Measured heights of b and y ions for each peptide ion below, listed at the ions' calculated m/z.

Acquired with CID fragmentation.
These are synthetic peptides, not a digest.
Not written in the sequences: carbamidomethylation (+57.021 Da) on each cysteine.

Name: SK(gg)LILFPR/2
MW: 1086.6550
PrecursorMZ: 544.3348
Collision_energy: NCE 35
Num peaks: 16
175.119 3 y1
266.666 3 y4^2+
272.172 38 y2
330.177 27 b2
408.753 3 b6^2+
419.240 73 y3
443.261 43 b3
457.279 1 b7^2+
500.819 5 y7^2+
532.324 59 y4
556.345 25 b4
645.408 62 y5
669.429 51 b5
758.492 100 y6
816.498 34 b6
913.551 2 b7

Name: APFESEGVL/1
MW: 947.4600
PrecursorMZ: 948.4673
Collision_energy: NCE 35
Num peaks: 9
417.234 2 y4
445.208 9 b4
532.240 4 b5
633.309 3 y6
661.283 13 b6
718.304 13 b7
780.377 1 y7
817.373 100 b8
877.430 2 y8

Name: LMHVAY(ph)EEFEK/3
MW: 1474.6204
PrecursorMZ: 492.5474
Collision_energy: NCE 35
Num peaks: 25
147.113 6 y1
191.599 2 b3^2+
241.133 3 b4^2+
245.132 4 b2
276.155 11 y2
341.158 2 y5^2+
382.191 9 b3
398.167 21 b6^2+
423.224 34 y3
462.673 25 y6^2+
481.259 21 b4
498.192 2 y7^2+
527.209 16 b8^2+
547.726 8 y8^2+
552.266 49 y4
600.743 9 b9^2+
616.255 27 y9^2+
665.265 8 b10^2+
681.309 100 y5
795.326 11 b6
924.369 19 b7
995.376 4 y7
1053.411 5 b8
1094.444 3 y8
1200.479 1 b9

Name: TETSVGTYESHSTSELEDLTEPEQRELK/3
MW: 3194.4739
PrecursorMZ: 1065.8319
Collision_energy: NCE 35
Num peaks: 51
419.177 2 b4
450.251 4 y7^2+
518.246 1 b5
545.341 2 y4
565.296 3 y9^2+
621.838 8 y10^2+
640.276 3 b12^2+
673.399 4 y5
679.352 3 y11^2+
743.873 1 y12^2+
800.415 4 y13^2+
802.442 2 y6
839.378 1 b8
855.379 2 b16^2+
864.936 2 y14^2+
899.495 24 y7
908.452 5 y15^2+
919.900 2 b17^2+
958.976 3 y16^2+
968.421 3 b9
977.413 6 b18^2+
1002.492 18 y17^2+
1028.537 9 y8
1033.955 13 b19^2+
1055.453 2 b10
1071.021 1 y18^2+
1084.479 2 b20^2+
1114.537 22 y19^2+
1129.585 6 y9
1149.001 3 b21^2+
1179.059 16 y20^2+
1192.512 3 b11
1242.669 9 y10
1260.590 26 y21^2+
1262.048 14 b23^2+
1279.544 2 b12
1311.114 16 y22^2+
1339.625 100 y23^2+
1357.696 3 y11
1380.591 3 b13
1389.159 5 y24^2+
1404.128 2 b25^2+
1432.675 7 y25^2+
1467.623 1 b14
1468.649 9 b26^2+
1483.199 15 y26^2+
1486.738 1 y12
1525.191 5 b27^2+
1596.666 2 b15
1599.822 1 y13
1953.820 1 b18

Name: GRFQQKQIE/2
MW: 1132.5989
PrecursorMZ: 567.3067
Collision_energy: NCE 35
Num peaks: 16
214.130 6 b2
261.145 11 y2
361.198 2 b3
373.209 8 b6^2+
389.203 5 y3
437.238 49 b7^2+
489.257 17 b4
493.780 100 b8^2+
517.298 8 y4
617.315 33 b5
645.357 3 y5
745.410 62 b6
773.415 6 y6
873.469 24 b7
920.484 3 y7
986.553 1 b8

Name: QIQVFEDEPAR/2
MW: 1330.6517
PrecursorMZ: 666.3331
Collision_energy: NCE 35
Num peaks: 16
242.150 6 b2
343.209 24 y3
370.208 6 b3
469.277 9 b4
472.251 18 y4
545.762 6 y9^2+
587.278 24 y5
602.304 3 y10^2+
616.345 6 b5
716.321 42 y6
745.388 3 b6
860.415 9 b7
863.389 100 y7
962.458 24 y8
989.457 6 b8
1090.516 30 y9

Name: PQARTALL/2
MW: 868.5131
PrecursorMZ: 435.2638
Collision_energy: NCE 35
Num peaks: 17
132.102 5 y1
226.119 20 b2
227.132 4 b4^2+
245.186 9 y2
277.656 2 b5^2+
297.156 3 b3
313.174 26 b6^2+
369.716 100 b7^2+
386.737 1 y7^2+
417.271 8 y4
453.257 9 b4
554.305 2 b5
573.372 7 y5
625.342 28 b6
644.409 56 y6
738.426 35 b7
772.468 16 y7

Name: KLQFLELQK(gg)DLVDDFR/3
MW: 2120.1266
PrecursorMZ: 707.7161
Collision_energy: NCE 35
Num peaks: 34
242.186 4 b2
322.187 89 y2
326.158 1 y5^2+
370.245 7 b3
437.214 14 y3
500.795 3 b8^2+
517.313 9 b4
552.241 44 y4
561.283 28 y8^2+
621.864 23 b9^2+
625.312 7 y9^2+
630.397 31 b5
651.310 59 y5
679.377 27 b10^2+
681.854 31 y10^2+
735.919 19 b11^2+
746.376 9 y11^2+
759.440 34 b6
764.394 37 y6
785.454 30 b12^2+
802.918 6 y12^2+
842.967 11 b13^2+
872.524 28 b7
876.452 14 y13^2+
879.421 51 y7
900.481 100 b14^2+
940.481 15 y14^2+
974.015 6 b15^2+
997.023 11 y15^2+
1000.583 28 b8
1121.559 13 y8
1242.720 3 b9
1249.617 2 y9
1357.747 2 b10